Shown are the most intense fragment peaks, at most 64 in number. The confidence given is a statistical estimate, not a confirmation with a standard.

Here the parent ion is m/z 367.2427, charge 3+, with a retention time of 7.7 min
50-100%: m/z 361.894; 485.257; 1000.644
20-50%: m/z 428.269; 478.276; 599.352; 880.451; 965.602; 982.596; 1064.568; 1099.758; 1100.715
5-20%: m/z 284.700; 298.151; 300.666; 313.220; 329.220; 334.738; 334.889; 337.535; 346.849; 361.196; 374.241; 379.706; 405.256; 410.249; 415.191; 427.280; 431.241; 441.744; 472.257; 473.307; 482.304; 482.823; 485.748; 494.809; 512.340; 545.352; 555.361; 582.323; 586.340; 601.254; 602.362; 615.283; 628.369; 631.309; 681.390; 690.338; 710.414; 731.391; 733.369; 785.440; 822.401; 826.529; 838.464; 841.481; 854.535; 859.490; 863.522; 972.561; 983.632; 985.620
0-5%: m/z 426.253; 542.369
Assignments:
ion	m/z
y4	545.352
b4	427.280
b5	555.361
b6++	334.738
b7	854.535
b8	982.596
y7-NH3++	428.269
b4-NH3	410.249
b8-NH3	965.602
b8-H2O++	482.823
Interpretation: RAAKKLWKV
Reliability: 99%
Modified residues: none
Calculated mass: 1098.7026 Da
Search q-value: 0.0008
From protein: Protein 4.1 (EPB41, P11171)

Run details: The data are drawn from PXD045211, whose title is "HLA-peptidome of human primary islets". Material from Homo sapiens was analysed. Experimental condition: material: pancreatic islets; clinical group: non-diabetic donor; treatment: none (untreated); extract: HLA class I-bound peptides (W6/32 immunoprecipitation). The peptides were not produced by a protease digestion step. The mass spectrometer was timsTOF SCP.